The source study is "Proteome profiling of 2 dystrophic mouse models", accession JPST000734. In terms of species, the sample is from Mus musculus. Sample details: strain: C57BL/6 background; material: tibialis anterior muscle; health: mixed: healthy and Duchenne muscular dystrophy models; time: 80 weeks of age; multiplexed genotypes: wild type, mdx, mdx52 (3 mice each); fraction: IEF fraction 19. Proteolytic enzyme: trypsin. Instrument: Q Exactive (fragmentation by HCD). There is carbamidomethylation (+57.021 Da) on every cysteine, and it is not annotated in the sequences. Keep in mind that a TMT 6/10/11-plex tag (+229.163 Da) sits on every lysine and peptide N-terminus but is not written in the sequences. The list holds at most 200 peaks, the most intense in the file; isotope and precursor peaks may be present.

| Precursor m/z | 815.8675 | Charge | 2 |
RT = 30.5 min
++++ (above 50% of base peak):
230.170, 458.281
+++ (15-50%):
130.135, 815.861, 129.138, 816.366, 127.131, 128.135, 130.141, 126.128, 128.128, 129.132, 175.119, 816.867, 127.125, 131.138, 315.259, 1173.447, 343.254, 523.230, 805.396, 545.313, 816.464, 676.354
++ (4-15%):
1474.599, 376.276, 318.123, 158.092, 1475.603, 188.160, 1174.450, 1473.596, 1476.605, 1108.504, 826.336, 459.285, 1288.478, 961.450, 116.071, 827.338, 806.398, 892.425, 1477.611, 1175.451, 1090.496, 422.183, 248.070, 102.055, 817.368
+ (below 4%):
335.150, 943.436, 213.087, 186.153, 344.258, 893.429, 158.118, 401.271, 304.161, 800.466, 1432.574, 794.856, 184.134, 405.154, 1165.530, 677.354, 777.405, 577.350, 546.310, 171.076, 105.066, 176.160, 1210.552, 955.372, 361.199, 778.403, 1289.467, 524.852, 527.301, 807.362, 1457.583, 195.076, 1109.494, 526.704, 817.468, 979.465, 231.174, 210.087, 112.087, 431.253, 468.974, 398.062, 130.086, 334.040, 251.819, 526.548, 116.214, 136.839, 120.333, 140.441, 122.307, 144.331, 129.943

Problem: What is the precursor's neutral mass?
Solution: Computed: 1629.720 Da. Method: (m/z − 1.00728) × 2.

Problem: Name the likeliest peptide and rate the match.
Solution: LDSMESSETSCR
Assignment confidence: high, 99%

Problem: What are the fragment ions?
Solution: 102.055 Imm-E, 112.087 Imm-R-NH3, 126.128 reporter, 127.125 reporter, 127.131 reporter, 128.128 reporter, 128.135 reporter, 129.132 reporter, 129.138 reporter, 130.135 reporter, 130.141 reporter, 131.138 reporter, 158.092 y1-NH3+, 175.119 y1+, 230.170 cleaved tag, 231.174 cleaved tag isotope, 248.070 int(SC), 315.259 a1+, 318.123 y2-NH3+, 335.150 y2+, 343.254 b1+, 344.258 b1+ isotope, 405.154 y3-NH3+, 422.183 y3+, 458.281 b2+, 459.285 b2+ isotope, 523.230 y4+, 527.301 b3-H2O+, 545.313 b3+, 676.354 b4+, 677.354 b4+ isotope, 777.405 a5+, 778.403 a5+ isotope, 805.396 b5+, 806.398 b5+ isotope, 815.861 precursor++, 816.366 precursor++ isotope, 816.867 precursor++ 2nd isotope, 817.368 precursor++ 3rd isotope, 826.336 y7+, 827.338 y7+ isotope, 892.425 b6+, 893.429 b6+ isotope, 955.372 y8+, 961.450 b7-H2O+, 979.465 b7+, 1090.496 b8-H2O+, 1108.504 b8+, 1173.447 y10+, 1174.450 y10+ isotope, 1175.451 y10+ 2nd isotope, 1288.478 y11+

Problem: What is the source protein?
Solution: 5'-AMP-activated protein kinase subunit beta-2 (Prkab2, Q6PAM0), residues 167 to 178.

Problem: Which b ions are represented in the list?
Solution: b1, b2, b3, b4, b5, b6, b7 and b8.

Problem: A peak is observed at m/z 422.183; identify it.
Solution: Identity of m/z 422.183: y3+ - the last 3 residues (SCR), charge 1+.